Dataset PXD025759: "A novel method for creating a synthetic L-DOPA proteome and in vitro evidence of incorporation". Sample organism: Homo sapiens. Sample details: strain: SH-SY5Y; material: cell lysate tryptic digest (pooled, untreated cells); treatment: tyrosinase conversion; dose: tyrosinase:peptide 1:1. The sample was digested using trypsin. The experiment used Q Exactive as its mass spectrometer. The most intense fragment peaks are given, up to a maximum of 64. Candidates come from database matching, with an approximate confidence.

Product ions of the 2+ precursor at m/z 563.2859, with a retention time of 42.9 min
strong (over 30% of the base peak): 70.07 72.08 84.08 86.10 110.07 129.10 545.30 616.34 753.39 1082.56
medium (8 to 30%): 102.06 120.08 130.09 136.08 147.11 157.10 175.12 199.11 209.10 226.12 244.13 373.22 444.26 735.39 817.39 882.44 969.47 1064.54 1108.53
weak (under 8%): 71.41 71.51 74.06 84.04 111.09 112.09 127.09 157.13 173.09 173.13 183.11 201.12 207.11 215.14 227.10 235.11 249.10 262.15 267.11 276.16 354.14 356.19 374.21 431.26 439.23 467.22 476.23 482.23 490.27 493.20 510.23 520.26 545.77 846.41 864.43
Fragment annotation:
- Imm-P, 70.07
- Imm-T, 74.06
- Imm-E-H2O, 84.04
- Imm-L/I, 86.10
- Imm-E, 102.06
- Imm-H, 110.07
- Imm-R-NH3, 112.09
- a1, 129.10
- b1, 157.10
- internal-AT, 173.09
- y1, 175.12
- internal-PT, 199.11
- internal-HA, 209.10
- b2-H2O, 226.12
- b2, 244.13
- internal-EH-H2O, 249.10
- internal-EH, 267.11
- internal-SEH, 354.14
- y3-NH3, 356.19
- y3, 373.22
- y4, 444.26
- b9-H2O++, 467.22
- b9++, 476.23
- a4, 482.23
- b4, 510.23
- y5, 545.30
- y6, 616.34
- y7-H2O, 735.39
- y7, 753.39
- y8-H2O, 864.43
- y8, 882.44
- y9, 969.47
Candidate peptides:
1. [Carbamyl]-LSEHATAPTR - 90%
Modified residues: carbamylation on the N-terminus
Theoretical neutral mass: 1124.5574 Da
Error: -0.2 ppm
Matched intensity: 68%
Bonds covered: 8 of 9
Protein: Deoxyuridine 5'-triphosphate nucleotidohydrolase, mitochondrial (DUT, P33316)
Organism: Homo sapiens
Observed mass: 1124.557 Da
Order taken from the database: P8-T9